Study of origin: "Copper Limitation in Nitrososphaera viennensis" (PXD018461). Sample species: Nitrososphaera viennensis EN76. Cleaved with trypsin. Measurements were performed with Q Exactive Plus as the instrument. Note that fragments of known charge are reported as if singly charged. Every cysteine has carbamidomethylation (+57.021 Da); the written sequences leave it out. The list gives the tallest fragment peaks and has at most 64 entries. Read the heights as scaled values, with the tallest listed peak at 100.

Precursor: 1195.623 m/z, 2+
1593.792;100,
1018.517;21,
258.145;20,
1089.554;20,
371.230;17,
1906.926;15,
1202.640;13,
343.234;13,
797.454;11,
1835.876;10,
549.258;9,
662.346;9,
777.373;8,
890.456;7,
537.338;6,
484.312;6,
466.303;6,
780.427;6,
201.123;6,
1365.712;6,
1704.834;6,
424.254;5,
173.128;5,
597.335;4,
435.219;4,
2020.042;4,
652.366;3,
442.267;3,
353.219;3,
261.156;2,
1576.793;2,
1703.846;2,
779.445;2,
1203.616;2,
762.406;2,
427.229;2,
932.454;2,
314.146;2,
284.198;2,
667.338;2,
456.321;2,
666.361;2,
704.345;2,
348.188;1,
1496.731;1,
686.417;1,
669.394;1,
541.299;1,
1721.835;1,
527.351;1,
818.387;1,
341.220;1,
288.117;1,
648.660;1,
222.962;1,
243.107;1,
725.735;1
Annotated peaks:
a2	173.128
b2	201.123
internal NQ	243.107
b3	258.145
y2	261.156
internal GII	284.198
internal ANQ	314.146
a4	343.234
y3	348.188
b4-H2O	353.219
b4	371.230
internal IANQ	427.229
y4	435.219
a5	456.321
b5-H2O	466.303
b5	484.312
b6-H2O	537.338
y5	549.258
b7-NH3	652.366
y6	662.346
b7	669.394
y7	777.373
b8-H2O	779.445
b8-NH3	780.427
b8	797.454
y8	890.456
y10	1018.517
y11	1089.554
y12	1202.640
y13	1365.712
y14	1496.731
y15	1593.792
y16-H2O	1703.846
y16-NH3	1704.834
y16	1721.835
y17	1835.876
y18	1906.926
y19	2020.042
Likeliest peptide: TVGIIANQPMYLAGALDINSSNK [0.99]
Modified residues: none
Explained intensity: 91%
Cleavages seen: 19 of 22
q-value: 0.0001
Stretches of unproven order: T1-V2, G14-A15, N22-K23